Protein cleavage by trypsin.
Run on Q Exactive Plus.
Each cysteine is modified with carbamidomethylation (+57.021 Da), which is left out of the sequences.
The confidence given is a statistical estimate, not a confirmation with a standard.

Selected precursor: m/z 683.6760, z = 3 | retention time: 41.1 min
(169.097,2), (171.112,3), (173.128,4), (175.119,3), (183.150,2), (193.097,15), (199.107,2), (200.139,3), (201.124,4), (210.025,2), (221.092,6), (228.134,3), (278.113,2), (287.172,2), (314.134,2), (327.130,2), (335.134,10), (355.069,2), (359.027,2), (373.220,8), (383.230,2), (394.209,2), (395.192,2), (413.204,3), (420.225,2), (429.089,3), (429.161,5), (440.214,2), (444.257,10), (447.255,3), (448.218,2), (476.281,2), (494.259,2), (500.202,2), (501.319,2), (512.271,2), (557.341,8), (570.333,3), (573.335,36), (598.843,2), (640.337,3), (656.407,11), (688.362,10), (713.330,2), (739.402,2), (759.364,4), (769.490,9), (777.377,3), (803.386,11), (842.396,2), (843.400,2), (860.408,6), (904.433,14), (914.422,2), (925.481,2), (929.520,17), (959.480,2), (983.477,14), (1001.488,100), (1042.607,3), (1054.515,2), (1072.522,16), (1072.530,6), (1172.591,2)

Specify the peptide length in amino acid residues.
Length: 19 residues.

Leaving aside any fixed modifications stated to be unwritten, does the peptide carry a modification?
No reportable modification.

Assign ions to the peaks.
175.119 (y1), 476.281 (y4), 573.335 (y5), 287.172 (y5^2), 688.362 (y6), 803.386 (y7), 904.433 (y8), 1001.488 (y9), 1072.530 (y10), 221.092 (b2), 335.134 (b3), 448.218 (b4), 777.377 (b7), 983.477 (y9-H2O), 1054.515 (y10-H2O), 759.364 (b7-H2O), 860.408 (b8-H2O), 959.480 (b9-H2O), 193.097 (a2), 420.225 (a4), 169.097 (internal-AP), 171.112 (internal-VA), 173.128 (internal-SL-CO), 199.107 (internal-PT), 200.139 (internal-NI-CO), 201.124 (internal-SL), 228.134 (internal-NI), 278.113 (internal-YN), 314.134 (internal-PTD), 429.161 (internal-PTDD)

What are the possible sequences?
GYNIESLTVAPTDDPTLSR [very strong]

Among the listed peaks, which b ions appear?
b2, b3, b4 and b7.

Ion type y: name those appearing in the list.
y1, y4, y5, y6, y7, y8, y9 and y10.

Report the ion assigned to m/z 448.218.
m/z 448.218 corresponds to b4, i.e. the first 4 residues (GYNI), charge 1+.

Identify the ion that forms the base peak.
What appears at m/z 1001.488 is y9, namely the last 9 residues (PTDDPTLSR), charge 1+.